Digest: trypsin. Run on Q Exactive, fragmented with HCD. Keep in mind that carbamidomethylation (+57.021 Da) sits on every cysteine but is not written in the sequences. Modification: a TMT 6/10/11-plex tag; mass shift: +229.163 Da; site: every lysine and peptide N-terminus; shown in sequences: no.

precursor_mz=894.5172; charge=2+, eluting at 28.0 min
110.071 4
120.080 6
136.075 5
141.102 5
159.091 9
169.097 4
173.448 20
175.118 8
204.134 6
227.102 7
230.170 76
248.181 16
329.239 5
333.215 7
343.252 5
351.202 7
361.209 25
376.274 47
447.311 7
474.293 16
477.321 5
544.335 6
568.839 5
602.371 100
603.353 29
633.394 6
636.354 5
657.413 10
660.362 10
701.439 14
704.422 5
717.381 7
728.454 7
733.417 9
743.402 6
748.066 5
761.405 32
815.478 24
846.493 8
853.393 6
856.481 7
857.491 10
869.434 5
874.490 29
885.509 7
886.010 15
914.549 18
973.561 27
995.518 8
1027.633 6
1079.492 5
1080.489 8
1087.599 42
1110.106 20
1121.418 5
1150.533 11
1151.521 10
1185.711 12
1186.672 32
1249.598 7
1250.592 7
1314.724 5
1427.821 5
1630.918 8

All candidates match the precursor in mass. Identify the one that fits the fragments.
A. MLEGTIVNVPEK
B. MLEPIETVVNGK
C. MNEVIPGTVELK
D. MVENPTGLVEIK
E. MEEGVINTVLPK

Final answer: A, MLEGTIVNVPEK. The b and y ions that match come to 16 for A, 6 for B, 3 for C, 3 for D and 3 for E.

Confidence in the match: very high, 99%
Assignments: 376.274 [y1], 602.371 [y3], 701.439 [y4], 815.478 [y5], 914.549 [y6], 1027.633 [y7], 1185.711 [y9], 1427.821 [y11], 361.209 [b1], 474.293 [b2], 660.362 [b4], 761.405 [b5], 874.490 [b6], 973.561 [b7], 1087.599 [b8], 1186.672 [b9], 743.402 [b5-H2O], 856.481 [b6-H2O], 333.215 [a1], 846.493 [a6], 885.509 [precursor-H2O++], 886.010 [precursor-NH3++], 227.102 [internal PE], 230.170 [cleaved tag]